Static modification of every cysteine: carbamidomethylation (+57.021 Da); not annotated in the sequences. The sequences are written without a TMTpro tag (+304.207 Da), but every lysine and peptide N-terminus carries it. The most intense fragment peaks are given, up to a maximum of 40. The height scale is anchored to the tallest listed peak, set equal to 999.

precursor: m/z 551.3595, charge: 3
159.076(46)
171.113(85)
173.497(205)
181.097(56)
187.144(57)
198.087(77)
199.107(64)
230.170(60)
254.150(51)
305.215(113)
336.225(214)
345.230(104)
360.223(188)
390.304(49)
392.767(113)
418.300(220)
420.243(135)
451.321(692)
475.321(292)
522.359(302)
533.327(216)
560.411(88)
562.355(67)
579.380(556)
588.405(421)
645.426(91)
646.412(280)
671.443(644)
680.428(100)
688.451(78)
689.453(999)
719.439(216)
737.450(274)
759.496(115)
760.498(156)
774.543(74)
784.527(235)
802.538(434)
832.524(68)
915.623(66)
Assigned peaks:
b(4) 689.45
y(1) 451.32
b(4)-H2O 671.44
y(3) 579.38
b(5) 802.54
b(3) 588.41
y(2) 522.36
b(2) 475.32
y(5) 737.45
b(5)-H2O 784.53
b(1) 418.30
y(5)-H2O 719.44
y(5)-H2O 2+ 360.22
intact tag 305.22
y(4) 680.43
a(3) 560.41
int(GI) 171.11
a(5) 774.54
y(6)-H2O 832.52
y(3)-NH3 562.36
b(6) 915.62
a(1) 390.30
int(GT) 159.08
Likeliest peptide: IGITILGTGAK (99%)
Mods: only the fixed ones | Molecular formula: C63[13C]14H136N14[15N]4O20 | Monoisotopic mass: 1651.0529 Da | Precursor error: +2.3 ppm | Explained intensity: 75% | Cleavages seen: 10 of 10 | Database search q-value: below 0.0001 | Protein: Acetoacetyl-CoA synthetase (Aacs, Q9D2R0) | Taxon: Mus musculus | Neutral mass: 1651.057 Da | Order not shown by the fragments: none

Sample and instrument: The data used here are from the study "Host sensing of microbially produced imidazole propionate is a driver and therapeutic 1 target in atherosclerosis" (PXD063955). Taxon: Mus musculus. Proteolysis: trypsin. Spectra were acquired by HCD fragmentation; the instrument was Orbitrap Fusion.